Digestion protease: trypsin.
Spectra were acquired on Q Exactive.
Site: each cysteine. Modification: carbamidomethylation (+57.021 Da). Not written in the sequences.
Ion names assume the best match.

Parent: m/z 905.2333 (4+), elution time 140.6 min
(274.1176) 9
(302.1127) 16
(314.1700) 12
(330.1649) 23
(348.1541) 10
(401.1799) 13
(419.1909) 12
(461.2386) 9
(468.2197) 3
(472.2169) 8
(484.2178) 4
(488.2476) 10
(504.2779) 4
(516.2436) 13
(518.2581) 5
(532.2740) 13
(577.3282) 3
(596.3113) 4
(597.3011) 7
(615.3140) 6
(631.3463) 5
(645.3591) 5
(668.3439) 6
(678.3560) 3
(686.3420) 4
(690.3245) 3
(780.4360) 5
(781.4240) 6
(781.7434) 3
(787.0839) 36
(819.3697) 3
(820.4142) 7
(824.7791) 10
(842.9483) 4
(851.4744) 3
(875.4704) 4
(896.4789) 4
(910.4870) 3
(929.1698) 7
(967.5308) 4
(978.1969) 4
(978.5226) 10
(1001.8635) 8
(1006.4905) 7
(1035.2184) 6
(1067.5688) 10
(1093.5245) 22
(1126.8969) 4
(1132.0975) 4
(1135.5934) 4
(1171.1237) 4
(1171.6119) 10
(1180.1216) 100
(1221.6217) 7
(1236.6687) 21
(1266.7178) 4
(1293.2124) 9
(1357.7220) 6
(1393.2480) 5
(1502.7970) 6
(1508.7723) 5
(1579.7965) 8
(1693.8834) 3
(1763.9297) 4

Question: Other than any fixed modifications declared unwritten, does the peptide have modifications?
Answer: No, none to report.

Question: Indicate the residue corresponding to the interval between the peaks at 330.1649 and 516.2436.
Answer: Observed 186.0787, residue mass 186.0793, matched to tryptophan (W).

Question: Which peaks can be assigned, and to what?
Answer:
mz,ion
1180.1216,y21²⁺
787.0839,y21³⁺
330.1649,b3
1093.5245,y9
1236.6687,y22²⁺
302.1127,int DW
516.2436,b4
401.1799,int DWV
314.1700,int AEI
419.1909,int AFAE
348.1541,int FAE
488.2476,a4
1067.5688,y19²⁺
1171.6119,y21-NH3²⁺
824.7791,y22³⁺
978.5226,y26³⁺ isotope
274.1176,int SW
1293.2124,y23²⁺
461.2386,int FAEI
1001.8635,y27³⁺
1579.7965,y14
472.2169,int DWVA
1221.6217,y10
597.3011,b5-H2O
820.4142,y7
1006.4905,y8
929.1698,y25³⁺
615.3140,b5
668.3439,b6-H2O
1357.7220,y24²⁺
1393.2480,y25²⁺
1508.7723,y13
631.3463,y17³⁺
978.1969,y26³⁺
686.3420,b6
1171.1237,y21-H2O²⁺
596.3113,int PQNQK
1763.9297,y16
577.3282,y5
468.2197,int PQNQ
1693.8834,y30-NH3²⁺

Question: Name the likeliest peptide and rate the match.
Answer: TIDWVAFAEIIPQNQKAIASSLKSWNETLTSR
Confidence: 99%
Not ruled out: none found